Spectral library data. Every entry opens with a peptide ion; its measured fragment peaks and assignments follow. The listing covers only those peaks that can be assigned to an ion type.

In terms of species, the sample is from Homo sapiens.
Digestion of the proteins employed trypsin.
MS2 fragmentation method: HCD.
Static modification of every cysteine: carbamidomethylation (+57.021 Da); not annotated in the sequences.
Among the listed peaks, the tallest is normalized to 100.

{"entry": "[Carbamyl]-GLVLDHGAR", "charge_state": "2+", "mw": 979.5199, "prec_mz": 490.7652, "peaks": [[158.0913,2,"y1-NH3"],[175.1182,16,"y1"],[185.1634,10,"internal-LV-CO"],[186.1229,12,"a2"],[213.1588,4,"internal-LV"],[214.1174,76,"b2"],[220.6210,12,"y4++"],[246.1554,2,"y2"],[253.0917,2,"internal-DH"],[278.1337,5,"y5++"],[285.1902,12,"a3"],[303.1750,19,"y3"],[313.1851,32,"b3"],[325.6684,2,"y6-H2O++"],[328.1845,2,"internal-VLD"],[334.6754,26,"y6++"],[384.2087,27,"y7++"],[423.2059,6,"y4-NH3"],[440.2337,100,"y4"],[440.7508,4,"y8++"],[482.2499,12,"precursor-NH3++"],[537.2513,1,"y5-H2O"],[538.2374,2,"y5-NH3"],[555.2602,59,"y5"],[650.3327,4,"y6-H2O"],[651.3202,5,"y6-NH3"],[668.3434,100,"y6"],[717.3656,2,"b7-H2O"],[767.4105,44,"y7"]]}
Confidence: very strong, 99%

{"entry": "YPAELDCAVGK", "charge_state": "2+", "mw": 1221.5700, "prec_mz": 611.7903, "peaks": [[102.0552,7,"E immonium"],[129.1024,71,"y1-H2O"],[130.0867,27,"y1-NH3"],[136.0757,86,"Y immonium"],[147.1130,61,"y1"],[186.1235,7,"y2-H2O"],[187.1073,6,"y2-NH3"],[204.1343,45,"y2"],[233.1286,37,"a2"],[261.1243,27,"b2"],[298.1398,23,"internal-PAE"],[303.2018,7,"y3"],[332.1600,6,"b3"],[411.2261,6,"internal-PAEL"],[530.2614,100,"y10++"],[534.2700,16,"y5"],[649.2936,21,"y6"],[762.3851,22,"y7"],[891.4224,32,"y8"],[962.4629,51,"y9"],[1059.5081,7,"y10"]]}
Confidence: strong, 90%

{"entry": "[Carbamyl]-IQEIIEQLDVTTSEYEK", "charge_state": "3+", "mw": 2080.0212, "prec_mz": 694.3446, "peaks": [[129.1021,57,"a1"],[136.0752,17,"Y immonium"],[157.0966,37,"b1"],[285.1535,17,"b2"],[353.1789,12,"internal-QEI-H2O"],[371.1898,64,"internal-QEI"],[414.1966,58,"b3"],[486.2137,12,"internal-EQLD"],[527.2769,35,"b4"],[568.2576,12,"y4"],[655.2906,39,"y5"],[756.3365,56,"y6"],[857.3871,100,"y7"],[956.4551,41,"y8"],[1071.4788,55,"y9"]]}
Confidence: very strong, 99%